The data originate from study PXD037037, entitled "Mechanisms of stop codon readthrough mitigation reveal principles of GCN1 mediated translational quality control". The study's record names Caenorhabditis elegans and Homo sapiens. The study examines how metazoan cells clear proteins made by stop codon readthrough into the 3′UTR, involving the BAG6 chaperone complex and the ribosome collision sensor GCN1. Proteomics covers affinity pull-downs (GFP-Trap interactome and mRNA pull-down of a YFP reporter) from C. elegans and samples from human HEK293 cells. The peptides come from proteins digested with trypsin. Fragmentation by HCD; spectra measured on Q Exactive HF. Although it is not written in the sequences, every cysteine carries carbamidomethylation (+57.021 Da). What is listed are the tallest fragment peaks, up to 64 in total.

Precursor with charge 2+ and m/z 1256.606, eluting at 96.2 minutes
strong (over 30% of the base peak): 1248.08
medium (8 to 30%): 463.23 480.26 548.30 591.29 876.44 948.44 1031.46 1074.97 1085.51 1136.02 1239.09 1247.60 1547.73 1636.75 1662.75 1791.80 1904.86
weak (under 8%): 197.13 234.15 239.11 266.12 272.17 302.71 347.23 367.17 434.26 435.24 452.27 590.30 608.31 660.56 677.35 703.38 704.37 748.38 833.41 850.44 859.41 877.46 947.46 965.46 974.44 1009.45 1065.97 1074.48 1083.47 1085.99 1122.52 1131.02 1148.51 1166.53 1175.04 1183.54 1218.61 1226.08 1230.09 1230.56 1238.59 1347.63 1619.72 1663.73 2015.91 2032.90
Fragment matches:
234.15 → y_2
347.23 → y_3
434.26 → y_4
548.30 → y_5
677.35 → y_6
748.38 → y_7
876.44 → y_8
1218.61 → y_11
1347.63 → y_12
1547.73 → y_14
1662.75 → y_15
1791.80 → y_16
1904.86 → y_17
1085.51 → y_19^2
1136.02 → y_20^2
480.26 → b_4
608.31 → b_5
850.44 → b_7
965.46 → b_8
1636.75 → b_14
1083.47 → b_19^2
1183.54 → b_21^2
859.41 → y_8-17
974.44 → y_9-17
2015.91 → y_18-17
463.23 → b_4-17
590.30 → b_5-18
591.29 → b_5-17
703.38 → b_6-18
704.37 → b_6-17
833.41 → b_7-17
947.46 → b_8-18
948.44 → b_8-17
1148.51 → b_10-17
1619.72 → b_14-17
1031.46 → b_18-17^2
1074.48 → b_19-18^2
1074.97 → b_19-17^2
1131.02 → b_20-18^2
1175.04 → b_21-17^2
1247.60 → precursor-18^2
1248.08 → precursor-17^2
239.11 → internal TH
266.12 → internal HQ
367.17 → internal THQ
Match: QLTHQLEDAEERADQAENSLSK, 99%
Mods: none
Bond coverage: 17 of 21
Protein: Myosin-4 (unc-54, P02566)
Residues the ladder does not order: Q1-L2, A9-E10, R12-D14